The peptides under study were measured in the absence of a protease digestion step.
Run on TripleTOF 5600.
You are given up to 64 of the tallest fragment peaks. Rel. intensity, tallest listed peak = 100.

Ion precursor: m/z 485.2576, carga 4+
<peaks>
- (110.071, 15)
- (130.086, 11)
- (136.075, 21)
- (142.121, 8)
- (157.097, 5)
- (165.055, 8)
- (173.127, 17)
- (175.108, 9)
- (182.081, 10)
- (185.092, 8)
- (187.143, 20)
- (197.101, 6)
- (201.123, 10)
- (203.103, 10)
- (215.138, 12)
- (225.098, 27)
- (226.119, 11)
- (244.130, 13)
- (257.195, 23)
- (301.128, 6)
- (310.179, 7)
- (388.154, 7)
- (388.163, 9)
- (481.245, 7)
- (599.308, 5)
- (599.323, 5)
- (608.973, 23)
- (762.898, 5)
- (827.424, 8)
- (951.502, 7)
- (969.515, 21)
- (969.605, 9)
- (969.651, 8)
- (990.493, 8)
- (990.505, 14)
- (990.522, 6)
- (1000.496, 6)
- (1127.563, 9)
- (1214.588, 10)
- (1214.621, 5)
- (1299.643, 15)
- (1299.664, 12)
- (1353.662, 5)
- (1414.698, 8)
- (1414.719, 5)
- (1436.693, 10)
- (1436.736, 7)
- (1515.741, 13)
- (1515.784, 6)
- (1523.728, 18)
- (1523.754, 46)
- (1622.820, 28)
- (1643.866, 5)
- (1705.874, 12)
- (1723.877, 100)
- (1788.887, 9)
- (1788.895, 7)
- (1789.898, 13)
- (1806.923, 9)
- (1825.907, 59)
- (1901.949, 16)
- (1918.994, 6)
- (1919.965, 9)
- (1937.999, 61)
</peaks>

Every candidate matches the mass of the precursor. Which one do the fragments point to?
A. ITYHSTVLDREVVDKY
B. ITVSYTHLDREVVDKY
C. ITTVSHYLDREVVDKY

Choose C, ITTVSHYLDREVVDKY. Matched b and y ion counts: 6 for A, 6 for B and 10 for C.

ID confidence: 0.99
Assigned peaks: {"y14": 1723.877, "precursor": 1937.999, "y12": 1523.754, "y13": 1622.820, "y15 3+": 608.973, "precursor 2+": 969.515, "Imm-Y": 136.075, "a2": 187.143, "Imm-H": 110.071, "b2": 215.138, "y10": 1299.664, "y14-H2O": 1705.874, "y1": 182.081, "y15-H2O": 1806.923, "int. SHY": 388.163, "y2": 310.179, "y11": 1436.736, "b12": 1414.719}